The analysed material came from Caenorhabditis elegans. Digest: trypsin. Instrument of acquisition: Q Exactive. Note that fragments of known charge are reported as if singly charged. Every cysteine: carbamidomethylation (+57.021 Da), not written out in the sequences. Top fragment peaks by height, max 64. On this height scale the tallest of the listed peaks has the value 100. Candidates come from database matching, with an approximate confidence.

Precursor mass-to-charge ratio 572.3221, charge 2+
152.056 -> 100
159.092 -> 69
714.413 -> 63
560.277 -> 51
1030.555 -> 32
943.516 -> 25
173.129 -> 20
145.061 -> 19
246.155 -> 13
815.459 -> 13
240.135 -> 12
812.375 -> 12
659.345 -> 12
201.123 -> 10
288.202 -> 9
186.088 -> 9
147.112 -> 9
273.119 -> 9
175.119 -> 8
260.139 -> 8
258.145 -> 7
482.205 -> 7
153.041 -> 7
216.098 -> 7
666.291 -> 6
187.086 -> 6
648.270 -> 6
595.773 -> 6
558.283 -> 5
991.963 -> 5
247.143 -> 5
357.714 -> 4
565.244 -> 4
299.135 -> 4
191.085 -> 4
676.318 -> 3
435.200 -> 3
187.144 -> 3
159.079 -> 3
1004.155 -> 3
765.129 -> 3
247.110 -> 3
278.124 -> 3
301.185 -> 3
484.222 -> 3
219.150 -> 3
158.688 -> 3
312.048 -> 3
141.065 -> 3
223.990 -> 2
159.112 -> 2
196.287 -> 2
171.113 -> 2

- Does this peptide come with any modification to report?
  None.

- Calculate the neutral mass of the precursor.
  1142.630 Da, i.e. (m/z − 1.00728) × 2.

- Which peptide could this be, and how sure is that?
  ISGATPISEIR
Match probability: 99%
Other candidates: none in contention

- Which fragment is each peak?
  a2 (173.129), y1 (175.119), b2 (201.123), int SGA (216.098), b3-18 (240.135), b3 (258.145), y2 (288.202), y6^2 (357.714), y6 (714.413), y7 (815.459), y9 (943.516), y10 (1030.555)

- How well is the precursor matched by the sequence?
  The calculated m/z comes out at 572.3220, for an error of +0.1 ppm.

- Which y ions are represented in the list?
  y1, y2, y6, y7, y9 and y10.